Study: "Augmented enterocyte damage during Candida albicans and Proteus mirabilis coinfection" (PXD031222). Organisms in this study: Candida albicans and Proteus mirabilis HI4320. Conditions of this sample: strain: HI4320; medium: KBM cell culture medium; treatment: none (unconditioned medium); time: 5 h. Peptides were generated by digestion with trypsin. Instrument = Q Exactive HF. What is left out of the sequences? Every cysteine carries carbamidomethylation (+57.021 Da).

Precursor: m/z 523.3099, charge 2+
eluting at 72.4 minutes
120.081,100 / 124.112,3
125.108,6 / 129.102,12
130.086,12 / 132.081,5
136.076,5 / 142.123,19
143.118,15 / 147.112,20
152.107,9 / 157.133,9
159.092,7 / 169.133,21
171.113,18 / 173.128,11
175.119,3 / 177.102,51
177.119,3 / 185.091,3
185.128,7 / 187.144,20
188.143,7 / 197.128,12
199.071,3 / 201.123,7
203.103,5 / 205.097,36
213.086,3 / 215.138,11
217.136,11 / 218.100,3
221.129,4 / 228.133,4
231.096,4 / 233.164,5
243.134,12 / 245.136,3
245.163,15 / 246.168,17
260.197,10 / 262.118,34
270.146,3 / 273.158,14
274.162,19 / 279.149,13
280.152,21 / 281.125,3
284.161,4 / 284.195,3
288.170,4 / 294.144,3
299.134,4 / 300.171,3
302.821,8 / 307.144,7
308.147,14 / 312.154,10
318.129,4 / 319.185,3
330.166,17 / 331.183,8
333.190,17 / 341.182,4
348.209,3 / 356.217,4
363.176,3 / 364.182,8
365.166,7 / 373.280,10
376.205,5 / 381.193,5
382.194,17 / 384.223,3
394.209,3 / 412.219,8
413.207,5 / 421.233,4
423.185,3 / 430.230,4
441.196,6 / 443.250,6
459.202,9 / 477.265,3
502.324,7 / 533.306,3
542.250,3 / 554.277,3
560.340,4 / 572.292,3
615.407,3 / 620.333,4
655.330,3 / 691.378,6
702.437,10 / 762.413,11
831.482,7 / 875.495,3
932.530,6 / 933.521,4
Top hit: LTESIELLK, probability 0.90
Theoretical neutral mass: 1044.6067 Da
Precursor mass error: -1.4 ppm
Matched intensity: 16%
Bond coverage: 8 of 8
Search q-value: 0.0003
Protein match: Aspartate ammonia-lyase (aspA, B4EXE5)
Position in protein: 163-171
Protein's organism: Proteus mirabilis
Labelled peaks: 147.112 y1, 260.197 y2, 373.280 y3, 502.324 y4, 615.407 y5, 702.437 y6, 831.482 y7, 932.530 y8, 215.138 b2, 129.102 y1-H2O, 130.086 y1-NH3, 197.128 b2-H2O, 413.207 b4-H2O, 655.330 b6-H2O, 187.144 a2